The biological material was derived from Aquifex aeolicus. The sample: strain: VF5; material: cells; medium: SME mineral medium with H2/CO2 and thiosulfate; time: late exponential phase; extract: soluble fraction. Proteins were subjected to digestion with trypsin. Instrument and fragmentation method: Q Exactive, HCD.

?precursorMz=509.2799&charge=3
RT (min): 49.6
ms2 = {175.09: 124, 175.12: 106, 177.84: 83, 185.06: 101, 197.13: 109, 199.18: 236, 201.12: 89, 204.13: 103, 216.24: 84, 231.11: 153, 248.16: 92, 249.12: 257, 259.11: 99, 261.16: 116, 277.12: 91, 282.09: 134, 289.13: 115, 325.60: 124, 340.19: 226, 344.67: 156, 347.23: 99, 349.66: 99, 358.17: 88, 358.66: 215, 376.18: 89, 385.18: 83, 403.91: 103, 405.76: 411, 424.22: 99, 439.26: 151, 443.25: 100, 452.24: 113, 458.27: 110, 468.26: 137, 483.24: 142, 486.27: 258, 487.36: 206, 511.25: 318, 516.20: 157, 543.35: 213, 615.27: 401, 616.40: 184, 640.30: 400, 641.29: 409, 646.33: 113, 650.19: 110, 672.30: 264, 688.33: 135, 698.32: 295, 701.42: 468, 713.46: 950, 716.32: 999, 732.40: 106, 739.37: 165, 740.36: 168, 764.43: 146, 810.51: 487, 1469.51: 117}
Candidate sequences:
  DDERVTPPEIVKK (99%)
PTMs: none
Calculated mass: 1524.8148 Da
Backbone bonds with an ion: 6 of 12
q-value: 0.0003
Taxon: Aquifex aeolicus
Observed mass: 1524.818 Da
Assignments: 716.32 -> b6, 713.46 -> y6, 810.51 -> y7, 405.76 -> y7^2, 615.27 -> b5, 698.32 -> b6-18, 486.27 -> internal-ERVT, 340.19 -> internal-PEI, 358.66 -> b6^2, 487.36 -> y4, 616.40 -> y5, 516.20 -> b4, 439.26 -> internal-PEIV, 688.33 -> a6, 349.66 -> b6-18^2
Another precursor seems to contribute: EFVESYGGK/2 at m/z 508.24, with 204.13 -> y2, 261.16 -> y3, 277.12 -> b2, 424.22 -> y4, 511.25 -> y5, 640.30 -> y6, 739.37 -> y7